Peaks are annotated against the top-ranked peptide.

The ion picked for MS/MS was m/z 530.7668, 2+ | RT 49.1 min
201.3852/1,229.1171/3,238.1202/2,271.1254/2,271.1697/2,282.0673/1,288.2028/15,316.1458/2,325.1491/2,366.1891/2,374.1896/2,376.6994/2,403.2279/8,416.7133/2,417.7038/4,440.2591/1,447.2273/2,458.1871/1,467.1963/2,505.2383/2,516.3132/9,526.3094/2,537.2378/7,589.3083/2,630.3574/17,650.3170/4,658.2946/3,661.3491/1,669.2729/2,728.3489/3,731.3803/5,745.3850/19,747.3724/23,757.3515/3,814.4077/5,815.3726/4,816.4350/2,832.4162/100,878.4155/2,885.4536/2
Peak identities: y2 288.2028; y3 403.2279; y4 516.3132; y5 630.3574; y6 745.3850; y7 832.4162; y7++ 416.7133; b2 229.1171; b3 316.1458; b6 658.2946; y6-NH3 728.3489; y7-H2O 814.4077; int DNLD 458.1871
Ranking:
#1 DISDNLDLR - very strong
Molecular formula: C43H73N13O18; Monoisotopic mass: 1059.5197 Da; Intensity explained: 69%

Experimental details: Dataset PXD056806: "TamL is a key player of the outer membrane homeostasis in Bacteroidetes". The sample originates from Flavobacterium johnsoniae. The sample: medium: CYE medium. The enzyme used for digestion was trypsin. Data acquired on timsTOF Pro.